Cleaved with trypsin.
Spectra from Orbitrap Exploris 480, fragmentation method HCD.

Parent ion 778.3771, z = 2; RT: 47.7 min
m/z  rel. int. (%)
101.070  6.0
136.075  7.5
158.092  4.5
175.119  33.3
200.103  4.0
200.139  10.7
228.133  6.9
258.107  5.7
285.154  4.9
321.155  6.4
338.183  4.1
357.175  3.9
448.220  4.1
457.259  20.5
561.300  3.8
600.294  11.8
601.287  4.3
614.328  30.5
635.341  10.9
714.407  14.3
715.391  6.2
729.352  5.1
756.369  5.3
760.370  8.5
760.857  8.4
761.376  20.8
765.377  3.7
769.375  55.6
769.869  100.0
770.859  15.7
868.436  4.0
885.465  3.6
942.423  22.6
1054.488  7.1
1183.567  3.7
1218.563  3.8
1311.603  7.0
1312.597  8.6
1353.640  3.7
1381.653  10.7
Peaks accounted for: y1 +R = 175.119, y2 +Y = 338.183, y4 +YL = 614.328, y5 +D = 729.352, y6 +R = 885.465, y9^2+ +QGE = 600.294, b2 +QV = 228.133, b3 +E = 357.175, b8 = 942.423, b10 +YL = 1218.563, b11 +Y = 1381.653, y1-NH3 = 158.092, y2-NH3 = 321.155, y6-NH3 = 868.436, y8-NH3 = 1054.488, y10-NH3 = 1311.603, b10-NH3^2+ = 601.287, a1 = 101.070, a2 = 200.139, a11 = 1353.640, parent-H2O^2+ = 769.375, parent-NH3^2+ = 769.869, EQ internal = 258.107, imm Y = 136.075, y10-NH3 isotope = 1312.597
Top candidate: QVEQGERDYLYR
Match probability: 99%
Modified residues: none | Calculated monoisotopic mass: 1554.7427 Da | Explained intensity: 73% | Backbone bonds with an ion: 7 of 11 | Observed mass: 1554.740 Da